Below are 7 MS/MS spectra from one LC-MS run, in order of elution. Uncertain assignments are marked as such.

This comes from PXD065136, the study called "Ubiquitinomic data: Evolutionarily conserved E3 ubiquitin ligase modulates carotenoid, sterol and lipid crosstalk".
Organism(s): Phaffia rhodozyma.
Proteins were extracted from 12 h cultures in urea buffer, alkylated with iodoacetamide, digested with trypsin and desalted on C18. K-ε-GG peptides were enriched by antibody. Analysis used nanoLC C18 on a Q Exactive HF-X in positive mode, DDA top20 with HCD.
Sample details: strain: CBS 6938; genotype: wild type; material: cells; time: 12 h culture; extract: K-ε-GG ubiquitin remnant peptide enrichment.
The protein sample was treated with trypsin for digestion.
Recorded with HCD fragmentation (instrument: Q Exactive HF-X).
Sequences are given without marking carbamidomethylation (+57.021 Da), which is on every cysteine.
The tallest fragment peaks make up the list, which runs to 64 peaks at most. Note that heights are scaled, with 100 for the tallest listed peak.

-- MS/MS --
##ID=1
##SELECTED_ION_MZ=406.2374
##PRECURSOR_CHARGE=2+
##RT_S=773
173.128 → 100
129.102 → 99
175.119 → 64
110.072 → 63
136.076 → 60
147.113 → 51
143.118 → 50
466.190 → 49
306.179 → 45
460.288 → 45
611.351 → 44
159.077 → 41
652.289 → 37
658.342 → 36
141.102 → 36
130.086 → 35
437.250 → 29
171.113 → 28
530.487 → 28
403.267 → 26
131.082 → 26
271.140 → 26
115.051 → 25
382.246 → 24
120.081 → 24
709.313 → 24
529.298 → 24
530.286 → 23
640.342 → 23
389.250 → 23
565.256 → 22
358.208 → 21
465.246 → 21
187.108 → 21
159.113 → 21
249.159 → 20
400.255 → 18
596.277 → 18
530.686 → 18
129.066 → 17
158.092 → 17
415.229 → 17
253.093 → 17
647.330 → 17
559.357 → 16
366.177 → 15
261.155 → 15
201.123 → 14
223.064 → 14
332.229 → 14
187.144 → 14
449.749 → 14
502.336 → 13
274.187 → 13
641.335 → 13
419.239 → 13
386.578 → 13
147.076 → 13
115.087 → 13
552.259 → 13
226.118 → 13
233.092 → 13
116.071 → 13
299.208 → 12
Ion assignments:
ion	m/z
y1	147.113
y5	529.298
b4	382.246
y1-H2O	129.102
y1-NH3	130.086
Best candidate: KGPVGEPK (35%)
Precursor neutral mass: 810.460 Da

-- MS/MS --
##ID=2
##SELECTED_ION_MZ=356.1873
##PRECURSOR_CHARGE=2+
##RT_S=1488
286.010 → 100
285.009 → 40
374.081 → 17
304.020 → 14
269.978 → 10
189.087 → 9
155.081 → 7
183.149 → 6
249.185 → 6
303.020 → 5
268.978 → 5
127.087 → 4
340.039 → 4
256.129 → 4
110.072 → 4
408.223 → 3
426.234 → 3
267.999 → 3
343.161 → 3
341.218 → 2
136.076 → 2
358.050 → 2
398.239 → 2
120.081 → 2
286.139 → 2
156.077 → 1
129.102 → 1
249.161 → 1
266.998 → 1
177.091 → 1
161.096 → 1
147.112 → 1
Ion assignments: nothing assigned
Best candidate: unassigned
Precursor neutral mass: 710.360 Da

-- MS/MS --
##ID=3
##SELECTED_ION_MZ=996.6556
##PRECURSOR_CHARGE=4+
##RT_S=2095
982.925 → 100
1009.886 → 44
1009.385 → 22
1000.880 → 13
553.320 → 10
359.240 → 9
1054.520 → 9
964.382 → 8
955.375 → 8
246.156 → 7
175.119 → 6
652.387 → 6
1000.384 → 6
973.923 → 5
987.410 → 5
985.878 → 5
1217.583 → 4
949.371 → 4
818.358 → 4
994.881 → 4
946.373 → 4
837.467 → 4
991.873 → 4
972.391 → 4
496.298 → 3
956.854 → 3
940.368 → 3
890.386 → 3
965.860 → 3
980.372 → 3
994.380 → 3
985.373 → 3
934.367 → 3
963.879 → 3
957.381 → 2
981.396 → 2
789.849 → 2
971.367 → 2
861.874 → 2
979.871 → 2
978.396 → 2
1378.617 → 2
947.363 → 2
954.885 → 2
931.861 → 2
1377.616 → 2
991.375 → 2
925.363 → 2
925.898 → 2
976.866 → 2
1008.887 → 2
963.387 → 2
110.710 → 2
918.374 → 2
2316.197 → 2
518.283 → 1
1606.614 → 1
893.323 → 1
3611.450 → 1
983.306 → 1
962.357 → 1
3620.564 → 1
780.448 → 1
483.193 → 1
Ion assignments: nothing assigned
Best candidate: not identified
Precursor neutral mass: 3982.593 Da

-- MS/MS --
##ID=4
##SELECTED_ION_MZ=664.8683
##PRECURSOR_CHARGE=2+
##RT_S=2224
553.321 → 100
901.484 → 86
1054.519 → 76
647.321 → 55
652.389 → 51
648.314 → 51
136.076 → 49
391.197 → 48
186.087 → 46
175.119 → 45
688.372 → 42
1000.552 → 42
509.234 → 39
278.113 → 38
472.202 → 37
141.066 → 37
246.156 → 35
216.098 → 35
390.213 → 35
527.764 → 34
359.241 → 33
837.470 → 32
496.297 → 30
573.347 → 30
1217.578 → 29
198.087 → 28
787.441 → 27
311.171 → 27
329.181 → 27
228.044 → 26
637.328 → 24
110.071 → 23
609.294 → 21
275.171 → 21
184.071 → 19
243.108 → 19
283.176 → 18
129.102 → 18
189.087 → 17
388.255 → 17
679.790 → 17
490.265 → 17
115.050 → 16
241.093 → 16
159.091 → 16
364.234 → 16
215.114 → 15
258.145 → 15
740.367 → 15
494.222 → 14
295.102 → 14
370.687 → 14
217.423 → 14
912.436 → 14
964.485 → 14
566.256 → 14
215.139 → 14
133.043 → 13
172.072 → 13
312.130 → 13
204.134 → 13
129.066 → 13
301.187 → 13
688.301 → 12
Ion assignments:
ion	m/z
y1	175.119
y4	573.347
y5	688.372
y6	787.441
y7	901.484
y8	1000.552
b2	115.050
b3	216.098
b4	329.181
b3-H2O	198.087
b4-H2O	311.171
a4	301.187
Best candidate: GGTLVNVDGK[+114.0429]VR (99%)
Organism: Phaffia rhodozyma; Precursor neutral mass: 1327.722 Da

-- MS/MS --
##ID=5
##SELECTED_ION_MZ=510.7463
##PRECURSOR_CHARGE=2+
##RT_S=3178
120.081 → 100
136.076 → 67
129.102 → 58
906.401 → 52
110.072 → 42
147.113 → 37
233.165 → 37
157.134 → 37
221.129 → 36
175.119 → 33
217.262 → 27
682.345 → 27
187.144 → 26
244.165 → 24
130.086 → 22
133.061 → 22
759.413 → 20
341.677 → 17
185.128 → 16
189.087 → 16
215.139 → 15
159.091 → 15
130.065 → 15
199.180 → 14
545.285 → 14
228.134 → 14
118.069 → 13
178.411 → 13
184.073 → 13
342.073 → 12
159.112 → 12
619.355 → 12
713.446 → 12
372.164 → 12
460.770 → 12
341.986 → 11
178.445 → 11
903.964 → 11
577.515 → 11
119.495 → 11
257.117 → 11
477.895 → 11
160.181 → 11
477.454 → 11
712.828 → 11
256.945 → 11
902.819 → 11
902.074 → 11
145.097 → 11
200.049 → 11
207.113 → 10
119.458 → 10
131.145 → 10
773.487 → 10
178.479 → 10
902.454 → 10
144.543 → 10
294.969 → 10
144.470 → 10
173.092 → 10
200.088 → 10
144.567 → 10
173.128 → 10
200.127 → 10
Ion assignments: nothing assigned
Best candidate: no confident match
Precursor neutral mass: 1019.478 Da

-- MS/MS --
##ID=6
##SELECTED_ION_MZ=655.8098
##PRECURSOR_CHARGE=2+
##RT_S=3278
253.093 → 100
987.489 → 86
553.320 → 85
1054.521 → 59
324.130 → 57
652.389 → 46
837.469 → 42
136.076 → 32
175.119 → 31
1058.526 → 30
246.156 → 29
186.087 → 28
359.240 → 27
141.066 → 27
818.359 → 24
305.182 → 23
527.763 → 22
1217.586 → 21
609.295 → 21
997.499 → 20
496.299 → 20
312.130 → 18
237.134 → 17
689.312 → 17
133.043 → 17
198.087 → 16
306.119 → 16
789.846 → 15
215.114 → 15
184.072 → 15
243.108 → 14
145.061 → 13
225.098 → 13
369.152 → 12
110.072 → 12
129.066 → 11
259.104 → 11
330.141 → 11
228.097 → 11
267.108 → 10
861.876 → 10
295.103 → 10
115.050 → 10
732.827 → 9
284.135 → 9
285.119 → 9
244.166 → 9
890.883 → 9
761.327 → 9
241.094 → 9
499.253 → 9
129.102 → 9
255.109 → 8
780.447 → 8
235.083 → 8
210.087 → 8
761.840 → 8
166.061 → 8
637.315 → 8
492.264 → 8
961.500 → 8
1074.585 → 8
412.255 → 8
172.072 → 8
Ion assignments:
ion	m/z
y1	175.119
y8	987.489
y9	1058.526
b2	253.093
b3	324.130
b2-H2O	235.083
b3-H2O	306.119
a2	225.098
immonium H	110.072
Best candidate: DHAPEASELWR (50%)
Precursor neutral mass: 1309.605 Da
Probably co-isolated: GGAGSGGGSCYGCGQVGHLAR [z=3] - b2 115.050, b3 186.087, b4 243.108, y2 246.156, b5 330.141, y3 359.240, y4 496.299, y5 553.320, y6 652.389, y7 780.447, y8 837.469, y9 997.499, y10 1054.521, y11 1217.586

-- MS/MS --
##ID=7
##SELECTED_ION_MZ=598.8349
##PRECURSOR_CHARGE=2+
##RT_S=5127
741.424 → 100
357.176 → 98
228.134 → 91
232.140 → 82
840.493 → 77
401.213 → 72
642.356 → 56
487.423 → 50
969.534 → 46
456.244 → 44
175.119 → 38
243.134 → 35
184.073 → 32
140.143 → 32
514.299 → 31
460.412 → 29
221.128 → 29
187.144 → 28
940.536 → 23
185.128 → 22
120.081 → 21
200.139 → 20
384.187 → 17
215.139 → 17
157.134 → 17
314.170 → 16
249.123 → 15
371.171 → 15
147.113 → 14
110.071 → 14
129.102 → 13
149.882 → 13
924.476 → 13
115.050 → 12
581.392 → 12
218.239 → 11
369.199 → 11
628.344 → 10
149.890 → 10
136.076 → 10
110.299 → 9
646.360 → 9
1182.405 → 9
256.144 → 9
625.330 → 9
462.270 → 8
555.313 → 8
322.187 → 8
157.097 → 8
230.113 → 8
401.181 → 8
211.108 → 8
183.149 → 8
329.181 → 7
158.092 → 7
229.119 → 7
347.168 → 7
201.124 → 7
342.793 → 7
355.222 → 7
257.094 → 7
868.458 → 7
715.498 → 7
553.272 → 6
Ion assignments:
ion	m/z
y1	175.119
y3	401.213
y4	514.299
y5	628.344
b2	243.134
y1-NH3	158.092
y3-NH3	384.187
a2	215.139
Best candidate: LEVLNNIEPR (60%); alternatively LEVNLNIEPR (5%)
These differ by one swap of neighbours.
Precursor neutral mass: 1195.655 Da